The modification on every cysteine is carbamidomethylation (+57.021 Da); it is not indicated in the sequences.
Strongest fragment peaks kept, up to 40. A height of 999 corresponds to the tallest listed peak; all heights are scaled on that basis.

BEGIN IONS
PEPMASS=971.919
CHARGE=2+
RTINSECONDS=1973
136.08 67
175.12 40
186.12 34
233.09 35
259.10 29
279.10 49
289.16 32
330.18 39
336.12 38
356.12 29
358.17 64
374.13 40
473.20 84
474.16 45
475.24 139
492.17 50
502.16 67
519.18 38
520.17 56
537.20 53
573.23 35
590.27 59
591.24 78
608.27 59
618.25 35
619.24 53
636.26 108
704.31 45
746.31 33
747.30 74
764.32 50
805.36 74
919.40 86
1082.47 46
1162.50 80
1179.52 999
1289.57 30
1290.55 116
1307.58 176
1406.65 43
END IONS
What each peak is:
175.12	y1
289.16	y2
475.24	y3
590.27	y4
704.31	y5
805.36	y6
919.40	y7
1082.47	y8
1179.52	y9
1307.58	y10
1406.65	y11
279.10	b2
336.12	b3
537.20	b5
636.26	b6
764.32	b7
1162.50	y9-NH3
1289.57	y10-H2O
1290.55	y10-NH3
519.18	b5-H2O
520.17	b5-NH3
618.25	b6-H2O
619.24	b6-NH3
746.31	b7-H2O
747.30	b7-NH3
608.27	a6
259.10	int(GSN)
358.17	int(GSNV)
374.13	int(DGSN)
136.08	immonium Y
Suggested sequence: YDGSNVQPYNTNDWNR
Match probability: 99%
Also possible: -
Mods: none | Elemental formula: C83H115N25O30 | Theoretical neutral mass: 1941.8242 Da | Share of listed intensity explained: 85% | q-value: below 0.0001 | Neutral mass: 1941.823 Da | Order taken from the database: Y1-D2, S4-N5

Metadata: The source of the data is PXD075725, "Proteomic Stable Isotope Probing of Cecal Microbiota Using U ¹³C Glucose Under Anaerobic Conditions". Conditions of this sample: organism: mouse cecal microbiota; treatment: 100% U-13C glucose labelling; medium: deoxygenated M9 medium with 0.3 g/L sodium thioglycolate; setting: anaerobic incubation. Digestion was done with trypsin. Tandem mass spectra were obtained on Orbitrap Fusion Lumos by means of HCD fragmentation.